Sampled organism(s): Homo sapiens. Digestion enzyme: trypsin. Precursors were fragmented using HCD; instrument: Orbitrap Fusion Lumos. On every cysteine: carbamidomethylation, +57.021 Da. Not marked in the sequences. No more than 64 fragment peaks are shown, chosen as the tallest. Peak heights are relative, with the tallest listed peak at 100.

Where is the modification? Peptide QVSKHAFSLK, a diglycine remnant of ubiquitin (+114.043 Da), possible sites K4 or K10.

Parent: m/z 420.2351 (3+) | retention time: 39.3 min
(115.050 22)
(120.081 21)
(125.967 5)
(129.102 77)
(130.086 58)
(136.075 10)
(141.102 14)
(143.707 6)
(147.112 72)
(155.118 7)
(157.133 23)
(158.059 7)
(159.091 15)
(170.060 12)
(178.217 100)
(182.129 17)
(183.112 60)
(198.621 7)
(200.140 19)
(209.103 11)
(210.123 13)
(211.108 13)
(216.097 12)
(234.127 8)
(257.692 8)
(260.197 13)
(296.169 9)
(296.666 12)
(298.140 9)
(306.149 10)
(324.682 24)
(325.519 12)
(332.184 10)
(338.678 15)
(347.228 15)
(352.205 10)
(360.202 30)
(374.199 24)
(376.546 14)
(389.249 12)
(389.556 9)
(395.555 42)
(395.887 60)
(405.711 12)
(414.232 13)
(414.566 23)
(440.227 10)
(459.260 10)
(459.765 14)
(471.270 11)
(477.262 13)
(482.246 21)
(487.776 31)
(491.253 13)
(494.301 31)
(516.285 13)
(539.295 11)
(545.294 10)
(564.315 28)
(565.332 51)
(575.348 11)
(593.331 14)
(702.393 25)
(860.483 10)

It sits on K4: QVSK(gg)HAFSLK. With the modification on K4 there is a fit to y1 at 147.112, y4 at 494.301 and y5 at 565.332; with it on K10 there is not.

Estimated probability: 99%
Assigned peaks: imm. F 120.081, y1-H2O 129.102, y1-NH3 130.086, y1 147.112, a2 200.140, b2-H2O 210.123, b2-NH3 211.108, y2 260.197, b3-NH3 298.140, b5-H2O^2 338.678, y3 347.228, b6-H2O^2 374.199, parent-H2O^3 414.232, parent-NH3^3 414.566, y4-NH3 477.262, b8-H2O^2 491.253, y4 494.301, y8^2 516.285, b4-H2O 539.295, y5 565.332, y6 702.393